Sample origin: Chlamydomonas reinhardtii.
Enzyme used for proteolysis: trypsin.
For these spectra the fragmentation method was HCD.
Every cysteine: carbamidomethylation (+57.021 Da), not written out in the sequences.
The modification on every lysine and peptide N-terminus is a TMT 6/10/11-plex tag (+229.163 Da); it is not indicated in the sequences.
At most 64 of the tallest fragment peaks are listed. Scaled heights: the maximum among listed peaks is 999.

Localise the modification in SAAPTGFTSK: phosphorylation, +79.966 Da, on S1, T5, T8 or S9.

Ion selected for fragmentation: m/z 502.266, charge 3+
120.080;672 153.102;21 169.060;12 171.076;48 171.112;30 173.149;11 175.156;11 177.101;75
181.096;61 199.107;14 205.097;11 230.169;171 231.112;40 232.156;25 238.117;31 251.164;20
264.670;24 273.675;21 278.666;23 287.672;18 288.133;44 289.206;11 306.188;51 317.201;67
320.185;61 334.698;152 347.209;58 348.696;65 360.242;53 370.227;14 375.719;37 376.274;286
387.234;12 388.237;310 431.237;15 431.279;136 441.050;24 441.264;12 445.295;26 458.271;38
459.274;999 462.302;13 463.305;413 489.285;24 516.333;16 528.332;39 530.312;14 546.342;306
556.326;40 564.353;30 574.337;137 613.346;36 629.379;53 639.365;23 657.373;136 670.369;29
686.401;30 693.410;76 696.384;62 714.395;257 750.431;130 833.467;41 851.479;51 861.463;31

What is seen for y2++ at 232.156 and y2 at 463.305 fits T8 and does not fit S9. With the modification on T8 there is a fit to b5 at 657.373, b6 at 714.395 and b7 at 861.463; with it on T5 there is not. The ion evidence from b2 at 388.237, b3 at 459.274 and b6 at 714.395 matches a modified T8 and not a modification on S1. The modification is assigned to T8: SAAPTGFT(ph)SK.

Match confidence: 0.98
Marked peaks: 120.080 (imm(F)) | 171.112 (int. PT-CO) | 177.101 (int. GF-CO) | 181.096 (int. PT-H2O) | 199.107 (int. PT) | 205.097 (int. GF) | 230.169 (intact tag) | 232.156 (y2++) | 273.675 (y3-H3PO4++) | 289.206 (a1) | 317.201 (b1) | 347.209 (y4-H3PO4++) | 360.242 (a2) | 370.227 (b2-H2O) | 375.719 (y5-H3PO4++) | 376.274 (y1) | 388.237 (b2) | 431.279 (a3) | 441.264 (b3-H2O) | 445.295 (y2-H2O) | 459.274 (b3) | 463.305 (y2) | 528.332 (a4) | 546.342 (y3-H3PO4) | 556.326 (b4) | 629.379 (a5) | 639.365 (b5-H2O) | 657.373 (b5) | 686.401 (a6) | 693.410 (y4-H3PO4) | 696.384 (b6-H2O) | 714.395 (b6) | 750.431 (y5-H3PO4) | 833.467 (a7) | 851.479 (y6-H3PO4) | 861.463 (b7)